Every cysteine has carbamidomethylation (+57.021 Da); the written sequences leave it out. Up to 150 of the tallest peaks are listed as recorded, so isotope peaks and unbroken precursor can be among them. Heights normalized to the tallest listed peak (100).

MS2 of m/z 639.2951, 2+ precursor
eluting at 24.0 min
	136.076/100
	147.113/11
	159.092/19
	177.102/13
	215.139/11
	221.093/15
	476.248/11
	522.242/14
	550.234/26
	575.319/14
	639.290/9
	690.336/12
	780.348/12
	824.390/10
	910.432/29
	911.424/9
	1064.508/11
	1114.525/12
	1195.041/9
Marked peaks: 136.076 Y immonium; 147.113 y1; 221.093 b2; 476.248 y4; 575.319 y5; 690.336 y6; 910.432 y8; 1114.525 y10
Putative peptide: YGFGYDVNTNK (very high, 99%)
Modified residues: none
Monoisotopic mass: 1276.5724 Da
Matched intensity: 59%
Bond coverage: 7 of 10
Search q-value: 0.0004
Order not fixed by the main ion series: G4-Y5, N8-N10

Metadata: Recorded for this sample: organism: Plasmodium falciparum; strain: NF54; extract: streptavidin pull-down of biotinylated proteins; method: nanoLC-MS/MS Orbitrap Exploris 480 DDA positive mode. Proteins were digested with trypsin. For these spectra the fragmentation method was HCD.